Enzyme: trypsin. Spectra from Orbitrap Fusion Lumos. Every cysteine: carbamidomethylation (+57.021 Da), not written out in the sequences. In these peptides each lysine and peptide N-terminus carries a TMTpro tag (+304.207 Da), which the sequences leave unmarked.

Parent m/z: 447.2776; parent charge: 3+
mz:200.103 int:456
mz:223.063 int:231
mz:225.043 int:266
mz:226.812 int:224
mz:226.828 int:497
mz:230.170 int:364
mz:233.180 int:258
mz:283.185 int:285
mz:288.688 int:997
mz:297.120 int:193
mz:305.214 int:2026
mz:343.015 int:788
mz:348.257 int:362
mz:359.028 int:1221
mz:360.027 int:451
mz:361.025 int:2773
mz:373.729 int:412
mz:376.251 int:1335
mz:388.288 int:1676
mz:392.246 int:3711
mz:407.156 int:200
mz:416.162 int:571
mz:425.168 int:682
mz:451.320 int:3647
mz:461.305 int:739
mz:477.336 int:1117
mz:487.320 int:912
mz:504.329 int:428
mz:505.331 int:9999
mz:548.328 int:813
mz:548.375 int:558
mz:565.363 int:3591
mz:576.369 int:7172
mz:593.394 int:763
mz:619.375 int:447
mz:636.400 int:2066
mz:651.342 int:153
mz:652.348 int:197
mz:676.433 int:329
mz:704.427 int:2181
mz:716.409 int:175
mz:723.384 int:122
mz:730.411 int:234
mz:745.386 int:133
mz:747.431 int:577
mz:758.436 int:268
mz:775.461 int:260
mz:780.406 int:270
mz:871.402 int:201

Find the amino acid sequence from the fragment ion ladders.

With a charge of 3+, the precursor at m/z 447.2776 amounts to 1338.811 Da as a neutral molecule.

y ions: C-terminus first, starting mass water plus a proton (19.018):
y1 451.320: +432.302 = K(+304.21)
y2 565.363: +114.043 = N
y3 636.400: +71.037 = A
Delta mass, final y ion to intact peptide (MH+): 703.42 = an unread stretch

b ions read from the N-terminal end; the starting point is a proton (1.007):
b1 392.246: +391.239 = S with the terminal +304.21
b2 505.331: +113.085 = L/I
b3 576.369: +71.038 = A
b4 704.427: +128.058 = Q
b5 775.461: +71.034 = A
Whole peptide (MH+, less water) minus the last b ion: 546.35 = a gap (could be K(+304.21) + N, in either order)

The matching peptide is SLAQANK; 1338.812 Da is its calculated mass. Telling L from I takes more than these masses.

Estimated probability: 0.99
Ions assigned: 505.33 (b(2)), 576.37 (b(3)), 392.25 (b(1)), 451.32 (y(1)), 565.36 (y(2)), 704.43 (b(4)), 636.40 (y(3)), 305.21 (whole tag), 477.34 (a(2)), 487.32 (b(2)-H2O), 747.43 (y(4)-NH3), 548.38 (a(3)), 200.10 (internal-AQ), 619.38 (y(3)-NH3), 676.43 (a(4)), 283.19 (y(2)^2+), 758.44 (b(5)-NH3), 775.46 (b(5))